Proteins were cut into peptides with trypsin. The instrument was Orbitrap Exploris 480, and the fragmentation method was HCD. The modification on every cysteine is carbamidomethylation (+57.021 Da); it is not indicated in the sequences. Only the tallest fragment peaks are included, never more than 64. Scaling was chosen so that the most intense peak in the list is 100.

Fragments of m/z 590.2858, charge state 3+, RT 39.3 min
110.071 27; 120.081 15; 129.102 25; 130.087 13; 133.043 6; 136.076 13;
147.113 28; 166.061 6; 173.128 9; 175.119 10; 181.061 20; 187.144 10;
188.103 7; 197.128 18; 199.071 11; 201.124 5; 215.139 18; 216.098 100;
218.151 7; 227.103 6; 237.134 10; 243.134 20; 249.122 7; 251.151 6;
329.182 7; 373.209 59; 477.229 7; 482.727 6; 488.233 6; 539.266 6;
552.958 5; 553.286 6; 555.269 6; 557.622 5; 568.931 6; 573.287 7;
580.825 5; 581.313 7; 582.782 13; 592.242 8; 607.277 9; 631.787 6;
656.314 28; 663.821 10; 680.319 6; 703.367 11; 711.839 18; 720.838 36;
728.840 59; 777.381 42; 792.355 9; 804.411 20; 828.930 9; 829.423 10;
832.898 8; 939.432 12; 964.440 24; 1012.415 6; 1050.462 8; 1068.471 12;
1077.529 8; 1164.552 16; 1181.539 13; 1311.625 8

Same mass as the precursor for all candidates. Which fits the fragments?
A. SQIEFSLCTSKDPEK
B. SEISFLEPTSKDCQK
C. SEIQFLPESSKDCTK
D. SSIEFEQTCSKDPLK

Final answer: A, SQIEFSLCTSKDPEK. Per candidate, the matched b and y ions number 17 for A, 1 for B, 5 for C and 1 for D.

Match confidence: confident
Fragment assignments: {"120.081": "F immonium", "129.102": "y1-H2O+", "130.087": "y1-NH3+", "133.043": "C(cam) immonium", "147.113": "y1+", "173.128": "SL-CO internal", "188.103": "a2+", "199.071": "b2-NH3+", "201.124": "SL internal", "215.139": "IE-CO internal", "216.098": "b2+", "227.103": "PE internal", "243.134": "IE internal", "329.182": "b3+", "373.209": "y3+", "482.727": "y8++", "488.233": "y4+", "539.266": "y9++", "582.782": "y10++", "656.314": "y11++", "703.367": "y6+", "711.839": "y12-H2O++", "720.838": "y12++", "777.381": "y13++", "804.411": "y7+", "832.898": "y14-NH3++", "964.440": "y8+", "1077.529": "y9+", "1164.552": "y10+", "1311.625": "y11+"}